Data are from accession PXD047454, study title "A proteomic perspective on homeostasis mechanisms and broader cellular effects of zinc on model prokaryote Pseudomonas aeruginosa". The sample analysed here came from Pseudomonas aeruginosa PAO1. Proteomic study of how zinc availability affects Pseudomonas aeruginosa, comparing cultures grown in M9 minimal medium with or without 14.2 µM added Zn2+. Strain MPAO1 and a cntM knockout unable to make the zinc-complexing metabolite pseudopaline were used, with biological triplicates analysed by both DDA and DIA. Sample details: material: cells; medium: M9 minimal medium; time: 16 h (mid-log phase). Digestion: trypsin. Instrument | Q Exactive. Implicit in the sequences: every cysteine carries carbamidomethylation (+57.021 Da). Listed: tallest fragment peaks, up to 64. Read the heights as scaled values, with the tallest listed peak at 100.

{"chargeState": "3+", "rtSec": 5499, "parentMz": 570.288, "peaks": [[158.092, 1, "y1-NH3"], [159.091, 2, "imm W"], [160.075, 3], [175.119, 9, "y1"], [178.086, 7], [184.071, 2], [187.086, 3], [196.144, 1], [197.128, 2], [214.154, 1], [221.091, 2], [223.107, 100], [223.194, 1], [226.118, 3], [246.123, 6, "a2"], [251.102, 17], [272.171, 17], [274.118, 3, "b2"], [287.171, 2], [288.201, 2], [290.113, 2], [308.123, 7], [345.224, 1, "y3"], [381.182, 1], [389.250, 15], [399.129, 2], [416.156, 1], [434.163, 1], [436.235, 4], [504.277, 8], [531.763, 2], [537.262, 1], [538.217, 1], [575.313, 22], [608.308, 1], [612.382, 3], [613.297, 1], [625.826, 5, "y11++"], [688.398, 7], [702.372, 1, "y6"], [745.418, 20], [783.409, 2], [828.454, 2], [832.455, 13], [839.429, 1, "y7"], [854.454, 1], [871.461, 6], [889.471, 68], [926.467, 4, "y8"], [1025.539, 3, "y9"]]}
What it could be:
1) SWANPQVSHDELVAR (90%)
Mods: none
Matched intensity: 9%
Bond coverage: 8 of 14
Protein match: Phenylalanine--tRNA ligase beta subunit (pheT, Q9I0A4)
Location: 10-24
Organism: Pseudomonas aeruginosa
Stretches of unproven order: S1-W2, A3-N4, P5-Q6, D10-L12, V13-A14
Probably mixed in: SYGSGLADTLR, 2+, precursor 570.29. Ions: 251.102 (b2) | 288.201 (y2) | 308.123 (b3) | 389.250 (y3) | 504.277 (y4) | 575.313 (y5) | 688.398 (y6) | 745.418 (y7) | 832.455 (y8) | 889.471 (y9)